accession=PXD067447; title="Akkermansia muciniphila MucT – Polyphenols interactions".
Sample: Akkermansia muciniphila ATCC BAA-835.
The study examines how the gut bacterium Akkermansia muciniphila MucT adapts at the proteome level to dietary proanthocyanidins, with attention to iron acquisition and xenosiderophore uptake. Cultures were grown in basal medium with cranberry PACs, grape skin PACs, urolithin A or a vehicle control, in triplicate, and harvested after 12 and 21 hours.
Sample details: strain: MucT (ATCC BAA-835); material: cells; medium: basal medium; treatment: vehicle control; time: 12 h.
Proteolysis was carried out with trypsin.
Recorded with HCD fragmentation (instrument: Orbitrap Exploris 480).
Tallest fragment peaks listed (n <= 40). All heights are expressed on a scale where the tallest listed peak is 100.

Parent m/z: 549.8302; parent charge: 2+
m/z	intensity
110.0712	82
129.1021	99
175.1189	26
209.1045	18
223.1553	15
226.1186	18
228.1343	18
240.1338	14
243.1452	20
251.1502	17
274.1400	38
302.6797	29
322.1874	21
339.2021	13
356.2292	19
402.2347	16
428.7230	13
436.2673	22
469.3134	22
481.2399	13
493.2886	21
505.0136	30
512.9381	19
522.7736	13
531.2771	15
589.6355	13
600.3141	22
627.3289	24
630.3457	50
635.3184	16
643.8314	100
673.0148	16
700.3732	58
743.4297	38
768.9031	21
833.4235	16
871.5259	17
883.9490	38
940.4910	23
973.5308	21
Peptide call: INKIVEKPAS
Conf.: 99%
Theoretical neutral mass: 1097.6445 Da
Share of listed intensity explained: 26%
Neutral mass: 1097.646 Da
Residues whose order the peaks leave open: P8-S10
What each peak is:
- 630.35: y6
- 274.14: y3
- 743.43: y7
- 436.27: y8 2+
- 469.31: b4
- 493.29: y9 2+
- 356.23: b3
- 228.13: b2
- 871.53: y8
- 402.23: y4
- 531.28: y5
- 339.20: b3-NH3